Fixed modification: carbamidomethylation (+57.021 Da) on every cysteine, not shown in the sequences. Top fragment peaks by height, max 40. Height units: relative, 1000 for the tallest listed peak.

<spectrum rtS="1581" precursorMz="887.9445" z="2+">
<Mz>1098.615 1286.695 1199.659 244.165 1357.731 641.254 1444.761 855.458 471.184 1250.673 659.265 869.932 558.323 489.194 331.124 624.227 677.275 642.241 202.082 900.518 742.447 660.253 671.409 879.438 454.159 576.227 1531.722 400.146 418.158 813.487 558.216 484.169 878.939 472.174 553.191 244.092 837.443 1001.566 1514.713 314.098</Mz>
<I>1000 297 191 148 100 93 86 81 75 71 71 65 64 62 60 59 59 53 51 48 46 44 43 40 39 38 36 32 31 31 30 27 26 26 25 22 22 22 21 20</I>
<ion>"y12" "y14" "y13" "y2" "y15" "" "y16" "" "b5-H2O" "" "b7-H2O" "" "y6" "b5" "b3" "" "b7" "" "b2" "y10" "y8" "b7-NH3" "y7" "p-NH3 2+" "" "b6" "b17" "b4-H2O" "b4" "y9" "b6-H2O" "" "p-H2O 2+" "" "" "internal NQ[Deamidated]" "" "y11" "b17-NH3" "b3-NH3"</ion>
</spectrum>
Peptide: SNQ[Deamidated]SASTPTSAALGSAVPK
Reliability: 95%
Close rivals: SN[Deamidated]QSASTPTSAALGSAVPK 5%
These differ only in where the modification sits.
Modified residues: deamidation on Q3
Chemical formula: C73H123N21O30
Precursor error: -0.0 ppm
Matched intensity: 83%
Cleavages seen: 13 of 18
From protein: DUF929 domain-containing protein (FEAC_12650, A0A0D8FV04)
Observed mass: 1773.874 Da
Residues the ladder does not order: S1-N2, G14-V17, P18-K19

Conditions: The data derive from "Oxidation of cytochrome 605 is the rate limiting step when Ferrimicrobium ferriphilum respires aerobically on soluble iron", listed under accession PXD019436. The sample was obtained from Ferrimicrobium acidiphilum DSM 19497. Conditions of this sample: strain: DSM 19497; material: cells. Protease used: trypsin. Fragment spectra were generated by HCD and measured on Orbitrap Fusion.